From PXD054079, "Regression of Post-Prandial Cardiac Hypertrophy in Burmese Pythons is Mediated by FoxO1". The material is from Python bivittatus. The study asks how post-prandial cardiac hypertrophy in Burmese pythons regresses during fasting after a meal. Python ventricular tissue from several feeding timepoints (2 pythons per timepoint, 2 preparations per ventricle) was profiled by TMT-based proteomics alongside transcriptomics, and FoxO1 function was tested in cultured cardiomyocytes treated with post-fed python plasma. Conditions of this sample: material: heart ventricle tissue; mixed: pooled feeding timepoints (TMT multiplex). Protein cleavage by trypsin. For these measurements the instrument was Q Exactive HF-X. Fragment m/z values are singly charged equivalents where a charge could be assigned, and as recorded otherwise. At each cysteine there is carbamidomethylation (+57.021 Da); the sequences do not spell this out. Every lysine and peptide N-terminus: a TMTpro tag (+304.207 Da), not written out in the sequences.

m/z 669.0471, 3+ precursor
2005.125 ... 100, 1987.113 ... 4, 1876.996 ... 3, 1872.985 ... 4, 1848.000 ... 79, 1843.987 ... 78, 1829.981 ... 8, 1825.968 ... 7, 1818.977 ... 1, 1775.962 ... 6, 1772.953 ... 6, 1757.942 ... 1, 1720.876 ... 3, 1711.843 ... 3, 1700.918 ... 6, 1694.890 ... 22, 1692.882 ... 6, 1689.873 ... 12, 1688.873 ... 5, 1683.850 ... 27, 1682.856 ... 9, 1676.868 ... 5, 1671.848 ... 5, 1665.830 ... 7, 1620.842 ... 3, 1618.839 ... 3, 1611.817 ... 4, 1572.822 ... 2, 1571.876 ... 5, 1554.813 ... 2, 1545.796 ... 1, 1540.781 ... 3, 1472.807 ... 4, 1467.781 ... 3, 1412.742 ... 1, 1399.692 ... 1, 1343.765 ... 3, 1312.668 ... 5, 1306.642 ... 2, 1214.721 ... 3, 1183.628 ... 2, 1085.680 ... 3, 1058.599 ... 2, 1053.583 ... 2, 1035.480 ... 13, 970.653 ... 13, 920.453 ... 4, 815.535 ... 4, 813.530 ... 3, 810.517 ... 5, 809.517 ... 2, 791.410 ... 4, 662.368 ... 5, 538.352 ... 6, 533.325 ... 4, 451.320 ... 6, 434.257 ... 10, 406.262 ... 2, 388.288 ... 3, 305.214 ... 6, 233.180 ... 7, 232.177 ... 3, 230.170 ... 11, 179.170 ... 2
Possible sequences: {"EVEEEDKSK": "very high"}
Modified residues: only the fixed ones; Monoisotopic mass: 2004.1197 Da; Precursor mass error: -0.1 ppm; Matched intensity: 34%; Bond coverage: 8 of 8; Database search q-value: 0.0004; Protein match: Hypoxia up-regulated protein 1 (HYOU1, A0A9F2RAI7); Measured neutral mass: 2004.119 Da; Residues whose order the peaks leave open: none
Annotated peaks: 2005.125 precursor; 970.653 y3; 1035.480 b6; 434.257 b1; 305.214 intact tag; 538.352 y2; 451.320 y1; 1571.876 y8; 662.368 b3; 791.410 b4; 1472.807 y7; 920.453 b5; 533.325 b2; 1085.680 y4; 1467.781 b7; 1343.765 y6; 1214.721 y5; 1554.813 b8; 406.262 a1